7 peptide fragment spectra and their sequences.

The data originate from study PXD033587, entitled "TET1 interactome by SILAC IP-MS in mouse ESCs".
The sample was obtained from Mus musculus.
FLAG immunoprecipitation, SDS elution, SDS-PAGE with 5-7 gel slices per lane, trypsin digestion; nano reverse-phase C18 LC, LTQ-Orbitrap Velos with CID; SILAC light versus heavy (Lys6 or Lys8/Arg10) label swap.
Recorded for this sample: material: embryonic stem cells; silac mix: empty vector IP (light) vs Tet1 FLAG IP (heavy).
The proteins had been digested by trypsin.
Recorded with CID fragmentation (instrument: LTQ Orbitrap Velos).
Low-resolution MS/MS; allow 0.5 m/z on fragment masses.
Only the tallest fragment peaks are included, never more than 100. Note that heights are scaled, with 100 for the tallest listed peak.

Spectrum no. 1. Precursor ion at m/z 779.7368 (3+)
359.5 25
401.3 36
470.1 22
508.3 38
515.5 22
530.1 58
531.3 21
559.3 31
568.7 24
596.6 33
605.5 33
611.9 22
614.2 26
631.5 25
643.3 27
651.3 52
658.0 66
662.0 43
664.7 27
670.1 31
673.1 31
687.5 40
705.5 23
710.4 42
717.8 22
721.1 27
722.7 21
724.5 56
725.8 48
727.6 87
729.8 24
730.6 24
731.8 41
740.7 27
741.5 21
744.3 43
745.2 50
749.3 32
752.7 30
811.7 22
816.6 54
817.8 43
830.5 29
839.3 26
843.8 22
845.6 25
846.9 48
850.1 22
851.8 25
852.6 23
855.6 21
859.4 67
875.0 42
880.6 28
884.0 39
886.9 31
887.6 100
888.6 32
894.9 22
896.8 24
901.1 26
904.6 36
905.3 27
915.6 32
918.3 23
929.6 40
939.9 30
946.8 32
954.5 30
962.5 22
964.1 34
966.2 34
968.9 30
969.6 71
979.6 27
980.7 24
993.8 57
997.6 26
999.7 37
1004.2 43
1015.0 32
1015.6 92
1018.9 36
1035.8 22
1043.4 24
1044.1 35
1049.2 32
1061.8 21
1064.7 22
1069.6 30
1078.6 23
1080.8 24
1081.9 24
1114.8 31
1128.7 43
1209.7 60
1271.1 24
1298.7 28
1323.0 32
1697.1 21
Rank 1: IR[Label:13C(6)15N(4)]ELETQISELQEDLESER[Label:13C(6)15N(4)] 0.99
Explained intensity: 27% | Backbone bonds with an ion: 11 of 18 | Source protein: Myosin-9 (Myh9, Q8VDD5)
Annotated peaks:
| m/z | ion |
|---|---|
| 401.3 | y3 |
| 530.1 | y4 |
| 643.3 | y5 |
| 887.6 | y7 |
| 1015.6 | y8 |
| 1128.7 | y9 |
| 673.1 | y11++ |
| 729.8 | y12++ |
| 651.3 | b5 |
| 752.7 | b6 |
| 880.6 | b7 |
| 993.8 | b8 |
| 1080.8 | b9 |
| 1209.7 | b10 |
| 605.5 | b10++ |
| 1323.0 | b11 |
| 662.0 | b11++ |
| 904.6 | b15++ |
| 968.9 | b16++ |
| 997.6 | y8-H2O |
| 839.3 | b14-H2O++ |
| 888.6 | y7 isotope |

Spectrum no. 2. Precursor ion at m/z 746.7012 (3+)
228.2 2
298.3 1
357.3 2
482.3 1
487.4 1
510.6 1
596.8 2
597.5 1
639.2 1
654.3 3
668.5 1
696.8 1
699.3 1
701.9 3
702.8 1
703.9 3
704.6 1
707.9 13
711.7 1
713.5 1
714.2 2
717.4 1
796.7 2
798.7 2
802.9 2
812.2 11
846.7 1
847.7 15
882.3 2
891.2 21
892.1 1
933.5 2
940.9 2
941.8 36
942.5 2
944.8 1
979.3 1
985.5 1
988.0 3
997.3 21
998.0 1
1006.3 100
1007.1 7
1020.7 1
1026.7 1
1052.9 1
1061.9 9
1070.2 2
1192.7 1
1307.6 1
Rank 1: VQETSAESVDATSHQLQELR[Label:13C(6)15N(4)] 0.99
Explained intensity: 81% | Backbone bonds with an ion: 9 of 19 | Source protein: MORC family CW-type zinc finger protein 3 (Morc3, F7BJB9)
Annotated peaks:
| m/z | ion |
|---|---|
| 933.5 | y7 |
| 596.8 | y10++ |
| 654.3 | y11++ |
| 703.9 | y12++ |
| 812.2 | y14++ |
| 847.7 | y15++ |
| 891.2 | y16++ |
| 941.8 | y17++ |
| 1006.3 | y18++ |
| 228.2 | b2 |
| 357.3 | b3 |
| 802.9 | y14-H2O++ |
| 997.3 | y18-H2O++ |
| 1061.9 | y19-NH3++ |
| 707.9 | y19-H2O+++ |

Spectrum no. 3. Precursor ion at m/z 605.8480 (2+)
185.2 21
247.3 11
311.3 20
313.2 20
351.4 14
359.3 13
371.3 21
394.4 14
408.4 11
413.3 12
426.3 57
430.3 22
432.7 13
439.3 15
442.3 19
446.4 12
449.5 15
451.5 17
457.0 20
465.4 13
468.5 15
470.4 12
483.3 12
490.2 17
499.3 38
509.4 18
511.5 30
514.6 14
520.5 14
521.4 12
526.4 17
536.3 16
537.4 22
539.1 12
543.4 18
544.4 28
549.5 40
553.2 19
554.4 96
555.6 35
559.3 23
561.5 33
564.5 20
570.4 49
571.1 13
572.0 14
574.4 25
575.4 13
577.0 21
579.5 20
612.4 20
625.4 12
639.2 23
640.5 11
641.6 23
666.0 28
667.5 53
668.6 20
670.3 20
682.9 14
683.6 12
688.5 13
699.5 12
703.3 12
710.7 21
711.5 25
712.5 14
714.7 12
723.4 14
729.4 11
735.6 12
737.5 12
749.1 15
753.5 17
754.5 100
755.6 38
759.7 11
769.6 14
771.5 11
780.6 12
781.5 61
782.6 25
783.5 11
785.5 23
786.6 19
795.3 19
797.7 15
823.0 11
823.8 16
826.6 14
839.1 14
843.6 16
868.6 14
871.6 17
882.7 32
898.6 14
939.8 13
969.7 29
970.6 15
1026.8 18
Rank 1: LGASQSLQLQR[Label:13C(6)15N(4)] 0.99
Explained intensity: 32% | Backbone bonds with an ion: 9 of 10 | Source protein: Protein TANC1 (Tanc1, Q0VGY8)
Annotated peaks:
| m/z | ion |
|---|---|
| 185.2 | y1 |
| 313.2 | y2 |
| 426.3 | y3 |
| 554.4 | y4 |
| 667.5 | y5 |
| 754.5 | y6 |
| 882.7 | y7 |
| 969.7 | y8 |
| 549.5 | y10++ |
| 544.4 | b6 |
| 785.5 | b8 |
| 898.6 | b9 |
| 408.4 | y3-H2O |
| 537.4 | y4-NH3 |
| 737.5 | y6-NH3 |
| 311.3 | b4-H2O |
| 439.3 | b5-H2O |
| 668.6 | y5 isotope |
| 755.6 | y6 isotope |
| 970.6 | y8 isotope |

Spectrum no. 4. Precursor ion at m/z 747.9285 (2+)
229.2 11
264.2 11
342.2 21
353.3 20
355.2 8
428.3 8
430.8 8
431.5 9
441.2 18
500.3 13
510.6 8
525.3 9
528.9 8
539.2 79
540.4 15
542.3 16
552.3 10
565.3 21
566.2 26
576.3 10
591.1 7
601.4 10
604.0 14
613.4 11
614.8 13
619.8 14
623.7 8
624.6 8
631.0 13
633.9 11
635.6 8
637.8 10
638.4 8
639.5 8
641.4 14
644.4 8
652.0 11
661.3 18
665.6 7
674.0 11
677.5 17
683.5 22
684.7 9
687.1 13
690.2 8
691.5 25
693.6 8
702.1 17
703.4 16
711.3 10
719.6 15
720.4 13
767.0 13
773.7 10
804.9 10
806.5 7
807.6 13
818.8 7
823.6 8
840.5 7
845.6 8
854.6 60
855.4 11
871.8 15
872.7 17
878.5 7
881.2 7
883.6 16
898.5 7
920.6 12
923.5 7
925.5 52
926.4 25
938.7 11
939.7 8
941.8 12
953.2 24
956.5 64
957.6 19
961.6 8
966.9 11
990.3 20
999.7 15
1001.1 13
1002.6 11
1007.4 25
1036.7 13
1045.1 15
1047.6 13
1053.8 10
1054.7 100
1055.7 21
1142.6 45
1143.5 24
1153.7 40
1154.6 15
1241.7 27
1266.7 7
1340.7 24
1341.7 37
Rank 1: DILVEADSLWVVK[Label:13C(6)15N(2)] 0.98
Explained intensity: 45% | Backbone bonds with an ion: 9 of 12 | Source protein: Serine/threonine-protein kinase 38 (Stk38, Q91VJ4)
Annotated peaks:
| m/z | ion |
|---|---|
| 353.3 | y3 |
| 539.2 | y4 |
| 854.6 | y7 |
| 925.5 | y8 |
| 1054.7 | y9 |
| 1153.7 | y10 |
| 1266.7 | y11 |
| 633.9 | y11++ |
| 229.2 | b2 |
| 342.2 | b3 |
| 441.2 | b4 |
| 641.4 | b6 |
| 956.5 | b9 |
| 1142.6 | b10 |
| 1241.7 | b11 |
| 1340.7 | b12 |
| 552.3 | b5-H2O |
| 542.3 | a5 |
| 540.4 | y4 isotope |
| 855.4 | y7 isotope |
| 926.4 | y8 isotope |
| 957.6 | b9 isotope |
| 1055.7 | y9 isotope |
| 1143.5 | b10 isotope |
| 1154.6 | y10 isotope |

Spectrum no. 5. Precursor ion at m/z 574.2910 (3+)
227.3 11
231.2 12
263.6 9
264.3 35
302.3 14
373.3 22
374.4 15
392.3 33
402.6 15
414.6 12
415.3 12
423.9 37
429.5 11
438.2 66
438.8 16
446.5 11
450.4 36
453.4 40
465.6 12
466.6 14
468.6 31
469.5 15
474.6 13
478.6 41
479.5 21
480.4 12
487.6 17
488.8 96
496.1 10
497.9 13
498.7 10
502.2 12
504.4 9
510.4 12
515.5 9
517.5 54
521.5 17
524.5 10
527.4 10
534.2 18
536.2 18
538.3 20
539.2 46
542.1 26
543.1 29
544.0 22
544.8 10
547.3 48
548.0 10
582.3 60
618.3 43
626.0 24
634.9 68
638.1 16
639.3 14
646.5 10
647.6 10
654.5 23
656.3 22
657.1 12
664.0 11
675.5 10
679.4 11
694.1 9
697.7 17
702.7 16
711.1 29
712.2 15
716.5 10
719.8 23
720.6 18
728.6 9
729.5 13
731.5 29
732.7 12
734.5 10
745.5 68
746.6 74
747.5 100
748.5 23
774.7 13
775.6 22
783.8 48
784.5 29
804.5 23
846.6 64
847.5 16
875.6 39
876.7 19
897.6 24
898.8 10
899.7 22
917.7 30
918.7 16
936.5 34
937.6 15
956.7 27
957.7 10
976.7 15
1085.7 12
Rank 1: R[Label:13C(6)15N(4)]PQPEEGATYEGIQK[Label:13C(6)15N(2)] 0.99
Explained intensity: 40% | Backbone bonds with an ion: 10 of 14 | Source protein: Cytosolic 10-formyltetrahydrofolate dehydrogenase (Aldh1l1, Q8R0Y6)
Annotated peaks:
| m/z | ion |
|---|---|
| 453.4 | y4 |
| 582.3 | y5 |
| 745.5 | y6 |
| 846.6 | y7 |
| 423.9 | y7++ |
| 917.7 | y8 |
| 264.3 | b2 |
| 392.3 | b3 |
| 618.3 | b5 |
| 747.5 | b6 |
| 804.5 | b7 |
| 875.6 | b8 |
| 438.2 | b8++ |
| 976.7 | b9 |
| 488.8 | b9++ |
| 634.9 | b11++ |
| 783.8 | b14++ |
| 729.5 | y13++ or b6-H2O |
| 748.5 | b6 isotope |
| 847.5 | y7 isotope |
| 876.7 | b8 isotope |
| 918.7 | y8 isotope |

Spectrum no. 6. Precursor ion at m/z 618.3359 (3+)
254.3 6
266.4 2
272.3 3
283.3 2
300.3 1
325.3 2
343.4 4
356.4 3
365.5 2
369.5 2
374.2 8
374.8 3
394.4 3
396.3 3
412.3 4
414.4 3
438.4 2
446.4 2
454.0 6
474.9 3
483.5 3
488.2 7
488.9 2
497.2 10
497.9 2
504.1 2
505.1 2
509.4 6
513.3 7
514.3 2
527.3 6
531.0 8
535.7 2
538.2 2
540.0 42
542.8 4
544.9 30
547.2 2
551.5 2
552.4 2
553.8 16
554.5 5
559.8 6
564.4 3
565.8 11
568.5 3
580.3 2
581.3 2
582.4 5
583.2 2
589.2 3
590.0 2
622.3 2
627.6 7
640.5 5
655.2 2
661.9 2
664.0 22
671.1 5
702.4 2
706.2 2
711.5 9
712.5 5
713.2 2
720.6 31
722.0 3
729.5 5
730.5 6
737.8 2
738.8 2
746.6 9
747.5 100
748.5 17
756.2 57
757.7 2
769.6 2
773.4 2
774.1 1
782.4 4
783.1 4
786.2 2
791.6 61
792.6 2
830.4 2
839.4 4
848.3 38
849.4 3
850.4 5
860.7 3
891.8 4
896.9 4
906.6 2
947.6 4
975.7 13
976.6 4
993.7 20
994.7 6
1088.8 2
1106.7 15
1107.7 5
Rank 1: ASLAAILEHSLFSTEQK[Label:13C(6)15N(2)] 0.99
Explained intensity: 70% | Backbone bonds with an ion: 13 of 16 | Source protein: MORC family CW-type zinc finger protein 3 (Morc3, F7BJB9)
Annotated peaks:
| m/z | ion |
|---|---|
| 283.3 | y2 |
| 412.3 | y3 |
| 513.3 | y4 |
| 747.5 | y6 |
| 374.2 | y6++ |
| 947.6 | y8 |
| 542.8 | y9++ |
| 664.0 | y11++ |
| 720.6 | y12++ |
| 756.2 | y13++ |
| 791.6 | y14++ |
| 848.3 | y15++ |
| 565.8 | y15+++ |
| 272.3 | b3 |
| 343.4 | b4 |
| 414.4 | b5 |
| 527.3 | b6 |
| 640.5 | b7 |
| 993.7 | b10 |
| 497.2 | b10++ |
| 1106.7 | b11 |
| 553.8 | b11++ |
| 582.4 | y5-H2O |
| 729.5 | y6-H2O |
| 711.5 | y12-H2O++ |
| 254.3 | b3-H2O |
| 396.3 | b5-H2O |
| 509.4 | b6-H2O |
| 975.7 | b10-H2O |
| 544.9 | b11-H2O++ |
| 514.3 | y4 isotope |
| 748.5 | y6 isotope |
| 976.6 | b10-H2O isotope |
| 994.7 | b10 isotope |
| 1107.7 | b11 isotope |

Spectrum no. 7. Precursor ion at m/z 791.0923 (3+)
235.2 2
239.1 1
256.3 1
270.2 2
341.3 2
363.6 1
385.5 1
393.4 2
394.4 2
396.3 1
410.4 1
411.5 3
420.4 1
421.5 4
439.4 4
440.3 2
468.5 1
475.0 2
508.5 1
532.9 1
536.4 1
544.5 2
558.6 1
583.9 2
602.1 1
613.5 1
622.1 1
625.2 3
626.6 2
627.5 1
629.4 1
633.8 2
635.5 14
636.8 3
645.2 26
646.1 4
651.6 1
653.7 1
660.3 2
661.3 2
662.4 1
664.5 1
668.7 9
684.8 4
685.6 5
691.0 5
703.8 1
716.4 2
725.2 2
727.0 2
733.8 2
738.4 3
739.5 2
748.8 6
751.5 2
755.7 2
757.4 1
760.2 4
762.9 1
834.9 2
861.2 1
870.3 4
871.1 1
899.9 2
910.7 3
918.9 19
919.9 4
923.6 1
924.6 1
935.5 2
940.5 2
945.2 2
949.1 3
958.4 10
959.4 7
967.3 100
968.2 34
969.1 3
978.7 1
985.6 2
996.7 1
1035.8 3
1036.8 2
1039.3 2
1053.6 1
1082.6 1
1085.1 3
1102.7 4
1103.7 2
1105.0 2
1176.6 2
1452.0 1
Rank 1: SLTHPPATAPEAPR[Label:13C(6)15N(4)]PQGGLPSNR[Label:13C(6)15N(4)] 0.99
Explained intensity: 47% | Backbone bonds with an ion: 5 of 22 | Source protein: Probable helicase senataxin (Setx, A2AKX3)
Annotated peaks:
| m/z | ion |
|---|---|
| 935.5 | y9 |
| 635.5 | y12++ |
| 918.9 | y18++ |
| 967.3 | y19++ |
| 645.2 | y19+++ |
| 1035.8 | y20++ |
| 439.4 | b4 |
| 1102.7 | b11 |
| 1085.1 | b22-H2O++ |
| 958.4 | y19-H2O++ or y19-NH3++ |
| 1103.7 | b11 isotope |